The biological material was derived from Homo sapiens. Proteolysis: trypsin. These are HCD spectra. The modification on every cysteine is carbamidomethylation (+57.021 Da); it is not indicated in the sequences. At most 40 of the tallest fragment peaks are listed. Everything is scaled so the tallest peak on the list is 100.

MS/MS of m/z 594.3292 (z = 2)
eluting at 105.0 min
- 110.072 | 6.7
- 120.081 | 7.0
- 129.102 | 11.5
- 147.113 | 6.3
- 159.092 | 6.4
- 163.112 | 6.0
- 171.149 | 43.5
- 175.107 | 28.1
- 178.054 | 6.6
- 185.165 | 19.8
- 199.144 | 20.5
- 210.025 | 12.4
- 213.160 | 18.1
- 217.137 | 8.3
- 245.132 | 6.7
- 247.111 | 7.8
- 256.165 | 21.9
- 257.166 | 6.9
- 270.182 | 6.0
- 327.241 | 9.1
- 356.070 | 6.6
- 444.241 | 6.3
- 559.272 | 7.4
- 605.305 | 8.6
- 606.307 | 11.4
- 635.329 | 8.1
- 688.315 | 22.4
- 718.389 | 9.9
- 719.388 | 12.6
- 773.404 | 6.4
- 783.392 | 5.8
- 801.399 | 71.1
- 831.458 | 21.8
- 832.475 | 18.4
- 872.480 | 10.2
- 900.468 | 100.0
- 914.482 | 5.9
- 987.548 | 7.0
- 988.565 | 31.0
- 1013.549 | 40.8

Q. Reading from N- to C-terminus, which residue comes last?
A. G (glycine).

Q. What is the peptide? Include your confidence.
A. KSDIDEIVLVG (confidence 99%)

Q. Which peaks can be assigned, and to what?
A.
175.107	y2 +VG
444.241	b4
559.272	b5 +D
688.315	b6 +E
801.399	b7 +I
900.468	b8 +V
1013.549	b9 +L
270.182	y3-H2O
783.392	b7-H2O
773.404	a7
185.165	internal IV-CO
213.160	internal IV

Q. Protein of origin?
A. Endoplasmic reticulum chaperone BiP (HSPA5, P11021), residues 353 to 363.

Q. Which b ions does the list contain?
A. b4, b5, b6, b7, b8 and b9.

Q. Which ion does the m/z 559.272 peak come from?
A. Peak at m/z 559.272, assigned b5: the first 5 residues (KSDID), charge 1+.

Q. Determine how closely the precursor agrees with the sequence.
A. The mass error is -0.6 ppm, as the calculated m/z is 594.3295.